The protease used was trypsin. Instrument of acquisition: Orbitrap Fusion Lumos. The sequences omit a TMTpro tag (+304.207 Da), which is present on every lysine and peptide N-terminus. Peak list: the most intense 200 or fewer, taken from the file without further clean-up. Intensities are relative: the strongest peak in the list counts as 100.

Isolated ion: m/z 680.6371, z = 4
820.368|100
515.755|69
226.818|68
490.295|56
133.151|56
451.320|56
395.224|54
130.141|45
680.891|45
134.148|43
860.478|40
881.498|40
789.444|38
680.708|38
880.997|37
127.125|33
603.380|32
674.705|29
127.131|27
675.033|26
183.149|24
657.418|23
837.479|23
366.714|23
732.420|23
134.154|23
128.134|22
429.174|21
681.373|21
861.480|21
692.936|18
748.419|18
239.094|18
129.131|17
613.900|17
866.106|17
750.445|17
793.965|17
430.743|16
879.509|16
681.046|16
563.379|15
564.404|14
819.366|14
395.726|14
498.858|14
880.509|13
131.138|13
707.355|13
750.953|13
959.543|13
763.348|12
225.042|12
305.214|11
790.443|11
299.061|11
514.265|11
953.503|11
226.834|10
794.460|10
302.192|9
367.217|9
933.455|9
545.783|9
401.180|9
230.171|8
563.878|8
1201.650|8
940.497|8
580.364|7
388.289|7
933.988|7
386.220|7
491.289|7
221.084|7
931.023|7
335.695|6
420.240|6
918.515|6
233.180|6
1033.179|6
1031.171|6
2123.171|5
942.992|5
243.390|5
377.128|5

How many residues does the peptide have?
18 amino acid residues.

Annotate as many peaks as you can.
b2+ (490.295), reporter (133.151), y1+ (451.320), reporter (130.141), reporter (134.148), b6+ (860.478), y11++ isotope (881.498), b5+ (789.444), y11++ (880.997), reporter (127.125), b3+ (603.380), reporter (127.131), y6++ (657.418), y10++ (837.479), b4+ (732.420), reporter (134.154), reporter (128.134), b6+ isotope (861.480), y7++ (692.936), reporter (129.131), y5++ (613.900), y8++ (750.445), y9++ (793.965), y4++ (563.379), y2+ (564.404), y3++ (498.858), reporter (131.138), y8++ isotope (750.953), b7+ (959.543), tag ion (305.214), b5+ isotope (790.443), y9++ isotope (794.460), y4++ isotope (563.878), internal SSSD (377.128)

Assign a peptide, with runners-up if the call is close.
GQIEGAVSSSDASTEKLK
Reliability: 99%

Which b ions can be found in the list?
b2, b3, b4, b5, b6 and b7.

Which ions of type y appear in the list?
y1, y2, y3, y4, y5, y6, y7, y8, y9, y10 and y11.